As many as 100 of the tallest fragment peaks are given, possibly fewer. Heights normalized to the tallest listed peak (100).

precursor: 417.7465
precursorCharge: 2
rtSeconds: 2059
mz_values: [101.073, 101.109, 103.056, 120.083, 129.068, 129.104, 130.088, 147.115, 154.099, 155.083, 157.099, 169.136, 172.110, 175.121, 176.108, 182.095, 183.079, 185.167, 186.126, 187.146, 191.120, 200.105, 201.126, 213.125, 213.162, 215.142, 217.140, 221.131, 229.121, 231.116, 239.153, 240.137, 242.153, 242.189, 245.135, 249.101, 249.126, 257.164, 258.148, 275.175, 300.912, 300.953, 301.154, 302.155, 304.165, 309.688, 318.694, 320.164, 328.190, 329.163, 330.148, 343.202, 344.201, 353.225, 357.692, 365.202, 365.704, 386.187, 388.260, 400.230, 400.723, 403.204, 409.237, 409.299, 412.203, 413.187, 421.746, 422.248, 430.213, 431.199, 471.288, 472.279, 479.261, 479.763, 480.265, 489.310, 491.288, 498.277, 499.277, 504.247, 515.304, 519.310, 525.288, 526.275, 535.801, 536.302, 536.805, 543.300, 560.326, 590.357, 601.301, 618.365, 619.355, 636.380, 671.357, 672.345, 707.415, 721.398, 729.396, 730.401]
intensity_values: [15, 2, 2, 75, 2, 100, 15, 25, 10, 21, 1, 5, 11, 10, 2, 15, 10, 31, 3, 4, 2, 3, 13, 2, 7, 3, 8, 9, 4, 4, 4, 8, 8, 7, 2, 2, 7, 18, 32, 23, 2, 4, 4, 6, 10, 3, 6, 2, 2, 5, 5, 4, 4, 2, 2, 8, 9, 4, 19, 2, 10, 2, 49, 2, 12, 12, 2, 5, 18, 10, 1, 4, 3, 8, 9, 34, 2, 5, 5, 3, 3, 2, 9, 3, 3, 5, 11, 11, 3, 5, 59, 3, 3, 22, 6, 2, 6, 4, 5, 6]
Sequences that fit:
1. IMVTSVGK: 90%
Modifications: none | Calculated mass: 833.4681 Da | Mass error: +12.4 ppm | Intensity explained: 22% | Bond coverage: 4 of 7 | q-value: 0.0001 | Residues the ladder does not order: T4-G7
Assigned peaks:
- y1, 147.115
- y5, 491.288
- y6, 590.357
- y7, 721.398
- b2, 245.135
- b3, 344.201
- y1-H2O, 129.104
- y1-NH3, 130.088
- y2-H2O, 186.126
- a2, 217.140
- parent-NH3++, 409.237
- immonium K, 101.109

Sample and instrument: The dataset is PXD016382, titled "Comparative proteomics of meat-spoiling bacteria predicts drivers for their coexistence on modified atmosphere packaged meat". Sample conditions: material: bacterial cells; medium: meat simulation medium; time: exponential growth phase. Enzyme used for proteolysis: trypsin. How were the spectra acquired? On Q Exactive HF-X, using HCD.